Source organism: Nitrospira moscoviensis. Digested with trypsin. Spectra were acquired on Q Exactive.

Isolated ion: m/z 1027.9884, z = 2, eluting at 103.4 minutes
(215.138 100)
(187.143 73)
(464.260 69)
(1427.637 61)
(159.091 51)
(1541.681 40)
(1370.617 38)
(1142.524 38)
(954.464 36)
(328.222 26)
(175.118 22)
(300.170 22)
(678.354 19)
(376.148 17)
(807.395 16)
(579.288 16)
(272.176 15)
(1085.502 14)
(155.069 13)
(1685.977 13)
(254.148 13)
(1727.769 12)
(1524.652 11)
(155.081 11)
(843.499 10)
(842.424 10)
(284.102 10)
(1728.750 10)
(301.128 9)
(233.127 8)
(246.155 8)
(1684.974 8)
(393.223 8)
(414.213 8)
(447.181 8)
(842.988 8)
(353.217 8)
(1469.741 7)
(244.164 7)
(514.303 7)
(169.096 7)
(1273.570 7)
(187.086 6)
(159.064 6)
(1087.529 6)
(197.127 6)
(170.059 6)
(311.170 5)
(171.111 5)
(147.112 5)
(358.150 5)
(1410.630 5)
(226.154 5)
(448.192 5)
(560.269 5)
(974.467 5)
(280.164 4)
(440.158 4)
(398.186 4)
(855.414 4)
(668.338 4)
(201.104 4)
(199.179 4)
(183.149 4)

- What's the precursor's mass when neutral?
  It comes to 2053.962 Da, via (m/z − 1.00728) × 2.

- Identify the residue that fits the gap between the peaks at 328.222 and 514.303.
  The step is 186.081; tryptophan (W) has residue mass 186.079 and matches it.

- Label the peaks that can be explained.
  internal GP: 155.081
imm W: 159.091
y1: 175.118
a2: 187.143
b2-H2O: 197.127
b2: 215.138
y2: 246.155
internal LW-CO: 272.176
internal LW: 300.170
internal WN: 301.128
b3: 328.222
internal WNG: 358.150
y3: 393.223
internal LWN: 414.213
y4: 464.260
b4: 514.303
y5: 579.288
b6-NH3: 668.338
y6: 678.354
y7: 807.395
y8: 954.464
y9: 1085.502
y10: 1142.524
y11: 1273.570
y12: 1370.617
y13: 1427.637
y14-NH3: 1524.652
y14: 1541.681
y15: 1727.769

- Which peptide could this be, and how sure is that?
  TILWNGPMGMFEVDAFAR, 99%

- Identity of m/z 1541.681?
  m/z 1541.681 is identified as y14, representing the last 14 residues (NGPMGMFEVDAFAR), charge 1+.

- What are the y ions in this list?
  y1, y2, y3, y4, y5, y6, y7, y8, y9, y10, y11, y12, y13, y14 and y15.